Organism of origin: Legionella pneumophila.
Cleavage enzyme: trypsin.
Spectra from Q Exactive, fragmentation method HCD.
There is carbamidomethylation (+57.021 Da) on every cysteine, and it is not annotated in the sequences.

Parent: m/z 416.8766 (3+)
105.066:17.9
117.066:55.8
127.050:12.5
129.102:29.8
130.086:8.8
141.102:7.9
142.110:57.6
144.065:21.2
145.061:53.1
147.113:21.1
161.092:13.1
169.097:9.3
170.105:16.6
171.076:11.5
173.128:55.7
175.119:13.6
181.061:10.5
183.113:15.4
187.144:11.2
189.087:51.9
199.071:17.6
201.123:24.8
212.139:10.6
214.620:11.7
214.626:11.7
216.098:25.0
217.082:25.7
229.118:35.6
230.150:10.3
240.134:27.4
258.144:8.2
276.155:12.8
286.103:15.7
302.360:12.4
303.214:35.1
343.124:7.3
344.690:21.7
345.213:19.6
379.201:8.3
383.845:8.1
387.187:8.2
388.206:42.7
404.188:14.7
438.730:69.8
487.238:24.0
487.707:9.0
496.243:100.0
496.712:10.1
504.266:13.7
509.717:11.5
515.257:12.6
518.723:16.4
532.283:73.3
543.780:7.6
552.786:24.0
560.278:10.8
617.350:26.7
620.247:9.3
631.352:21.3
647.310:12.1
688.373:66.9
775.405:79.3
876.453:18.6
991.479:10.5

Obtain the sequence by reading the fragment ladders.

The precursor m/z of 416.8766 at charge 3+ translates to a neutral mass of 1247.608 Da.

We read the y series from the C-terminus, starting from water plus a proton (19.018):
y1 147.113: +128.095 = K
y2 303.214: +156.101 = R
y4 532.283: +229.069 = possibly D + N (order not shown)
y5 631.352: +99.069 = V
y6 688.373: +57.021 = G
y7 775.405: +87.032 = S
y8 876.453: +101.048 = T
y9 991.479: +115.026 = D
Last y -> MH+ (whole peptide): 257.14 = possibly A + W, or E + K, or R + T (order not shown)

Reading the b ions from the N-terminus, with a proton (1.007) as the start:
b2 145.061: +144.054 = possibly G + S (order not shown)
b3 258.144: +113.083 = L/I

Reading, N- to C-terminus: [gap 144.054]LDTSGV[gap 229.069]RK (unresolved stretches are given as masses). Read L as L or I.

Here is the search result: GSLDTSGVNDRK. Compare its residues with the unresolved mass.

144.054 = GS (calculated 144.053)
229.069 = ND (calculated 229.070)
Its calculated mass is 1247.611 Da, and the precursor gives 1247.608.

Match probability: 99%
Labelled peaks: 147.11 [y1], 303.21 [y2], 532.28 [y4], 631.35 [y5], 688.37 [y6], 344.69 [y6^2+], 775.41 [y7], 388.21 [y7^2+], 876.45 [y8], 438.73 [y8^2+], 991.48 [y9], 496.24 [y9^2+], 552.79 [y10^2+], 145.06 [b2], 258.14 [b3], 129.10 [y1-H2O], 130.09 [y1-NH3], 515.26 [y4-NH3], 379.20 [y7-H2O^2+], 487.24 [y9-H2O^2+], 543.78 [y10-H2O^2+], 127.05 [b2-H2O], 240.13 [b3-H2O], 117.07 [a2], 230.15 [a3], 161.09 [internal TS-CO], 171.08 [internal TS-H2O], 173.13 [internal SL-CO], 183.11 [internal SL-H2O], 189.09 [internal TS], 199.07 [internal DT-H2O], 201.12 [internal SL], 217.08 [internal DT], 229.12 [internal LD]